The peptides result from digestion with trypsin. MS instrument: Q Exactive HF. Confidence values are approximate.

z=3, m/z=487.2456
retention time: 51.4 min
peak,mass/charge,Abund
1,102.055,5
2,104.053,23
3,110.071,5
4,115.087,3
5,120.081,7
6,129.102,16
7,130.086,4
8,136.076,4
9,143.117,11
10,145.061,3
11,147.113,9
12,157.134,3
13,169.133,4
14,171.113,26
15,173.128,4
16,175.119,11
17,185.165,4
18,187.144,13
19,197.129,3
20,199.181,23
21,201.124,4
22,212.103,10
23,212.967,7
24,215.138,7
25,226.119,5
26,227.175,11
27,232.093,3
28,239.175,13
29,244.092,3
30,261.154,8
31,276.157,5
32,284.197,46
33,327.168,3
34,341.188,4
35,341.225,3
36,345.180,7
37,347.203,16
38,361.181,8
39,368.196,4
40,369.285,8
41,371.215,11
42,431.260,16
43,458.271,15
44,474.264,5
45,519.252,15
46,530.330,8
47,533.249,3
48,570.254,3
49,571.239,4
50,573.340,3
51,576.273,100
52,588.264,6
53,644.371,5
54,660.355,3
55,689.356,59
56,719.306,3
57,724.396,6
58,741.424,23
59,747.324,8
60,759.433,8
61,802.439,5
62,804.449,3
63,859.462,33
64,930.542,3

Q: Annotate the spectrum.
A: {"147.113": "y1 +K", "261.154": "y2 +N", "431.260": "y4 +GI", "530.330": "y5 +V", "644.371": "y6 +N", "741.424": "y7 +P", "371.215": "y7(2+)", "145.061": "b2 +SG", "232.093": "b3 +S", "345.180": "b4 +L", "588.264": "b6 +EN", "719.306": "b7 +M", "129.102": "y1-H2O", "130.086": "y1-NH3", "724.396": "y7-NH3", "327.168": "b4-H2O", "570.254": "b6-H2O", "571.239": "b6-NH3", "368.196": "internal-PNVG", "102.055": "immonium E", "104.053": "immonium M"}

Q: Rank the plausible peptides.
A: SGSLENMPNVGINK, probability 99%

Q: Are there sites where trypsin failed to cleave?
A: No.